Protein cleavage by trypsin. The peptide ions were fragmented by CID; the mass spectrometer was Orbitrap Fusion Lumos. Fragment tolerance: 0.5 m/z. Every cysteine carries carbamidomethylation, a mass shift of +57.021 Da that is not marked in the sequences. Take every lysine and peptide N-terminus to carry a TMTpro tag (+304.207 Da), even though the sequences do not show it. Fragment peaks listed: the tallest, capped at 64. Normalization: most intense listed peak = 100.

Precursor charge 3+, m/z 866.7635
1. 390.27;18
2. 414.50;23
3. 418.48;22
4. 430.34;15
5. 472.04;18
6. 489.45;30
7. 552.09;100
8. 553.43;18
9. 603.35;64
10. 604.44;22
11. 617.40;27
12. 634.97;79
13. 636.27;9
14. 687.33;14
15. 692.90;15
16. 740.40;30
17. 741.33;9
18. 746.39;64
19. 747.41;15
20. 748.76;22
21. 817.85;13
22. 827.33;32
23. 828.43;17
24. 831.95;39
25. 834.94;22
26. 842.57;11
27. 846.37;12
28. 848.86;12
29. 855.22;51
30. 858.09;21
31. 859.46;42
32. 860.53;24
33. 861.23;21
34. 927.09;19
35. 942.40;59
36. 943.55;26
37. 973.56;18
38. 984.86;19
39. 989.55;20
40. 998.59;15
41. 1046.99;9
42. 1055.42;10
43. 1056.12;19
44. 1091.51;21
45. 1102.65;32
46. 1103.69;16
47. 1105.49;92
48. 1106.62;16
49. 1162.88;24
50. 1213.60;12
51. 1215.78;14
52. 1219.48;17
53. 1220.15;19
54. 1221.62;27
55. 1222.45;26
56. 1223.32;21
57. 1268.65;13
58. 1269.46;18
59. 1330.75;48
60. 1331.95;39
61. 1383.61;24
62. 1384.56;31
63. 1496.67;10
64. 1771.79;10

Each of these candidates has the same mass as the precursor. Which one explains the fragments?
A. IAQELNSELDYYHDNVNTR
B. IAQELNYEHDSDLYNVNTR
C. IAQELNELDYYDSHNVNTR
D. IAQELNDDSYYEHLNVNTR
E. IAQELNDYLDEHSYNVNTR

Option C, IAQELNELDYYDSHNVNTR. Matched b and y ions by option: 13 for A, 13 for B, 27 for C, 13 for D and 12 for E.

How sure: 0.99
Fragment ions: 390.27: y3, 603.35: y5, 740.40: y6, 827.33: y7, 414.50: y7++, 942.40: y8, 472.04: y8++, 1105.49: y9, 553.43: y9++, 1268.65: y10, 634.97: y10++, 1383.61: y11, 1496.67: y12, 748.76: y12++, 927.09: y15++, 489.45: b2, 617.40: b3, 746.39: b4, 859.46: b5, 973.56: b6, 1102.65: b7, 552.09: b7++, 1215.78: b8, 1330.75: b9, 1771.79: b12, 998.59: b14++, 842.57: b5-NH3, 989.55: b14-H2O++, 1055.42: y17++ or b15++, 604.44: y5 13C, 741.33: y6 13C, 828.43: y7 13C, 860.53: b5 13C, 943.55: y8 13C, 1103.69: b7 13C, 1106.62: y9 13C